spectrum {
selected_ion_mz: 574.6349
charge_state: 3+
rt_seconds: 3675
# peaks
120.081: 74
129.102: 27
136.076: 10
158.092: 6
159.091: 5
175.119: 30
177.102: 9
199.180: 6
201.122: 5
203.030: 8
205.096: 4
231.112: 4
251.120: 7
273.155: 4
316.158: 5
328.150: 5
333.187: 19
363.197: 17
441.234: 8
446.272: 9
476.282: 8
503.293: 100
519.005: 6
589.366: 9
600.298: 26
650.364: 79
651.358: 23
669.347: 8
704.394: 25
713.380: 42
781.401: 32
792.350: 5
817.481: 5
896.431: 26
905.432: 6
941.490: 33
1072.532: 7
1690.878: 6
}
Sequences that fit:
1) SGKPTELLDMFGISAR: 0.99
Molecular formula: C75H124N20O24S; Precursor mass error: +0.6 ppm; Matched intensity: 75%; Bonds covered: 10 of 15; Precursor neutral mass: 1720.883 Da
Identified fragments: {"120.081": "imm. F", "158.092": "y1-17", "175.119": "y1", "177.102": "int. FG-28", "201.122": "int. IS", "205.096": "int. FG", "273.155": "b3", "316.158": "y3-17", "328.150": "int. PTE", "333.187": "y3", "441.234": "int. PTEL", "446.272": "y4", "503.293": "y5", "600.298": "b6", "650.364": "y6", "669.347": "int. PTELLD", "713.380": "b7", "781.401": "y7", "896.431": "y8", "941.490": "b9", "1072.532": "b10"}

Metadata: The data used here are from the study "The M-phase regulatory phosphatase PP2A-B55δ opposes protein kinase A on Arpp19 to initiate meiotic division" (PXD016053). In terms of species, the sample is from Xenopus laevis. Digest: trypsin. For these measurements the instrument was Q Exactive Plus.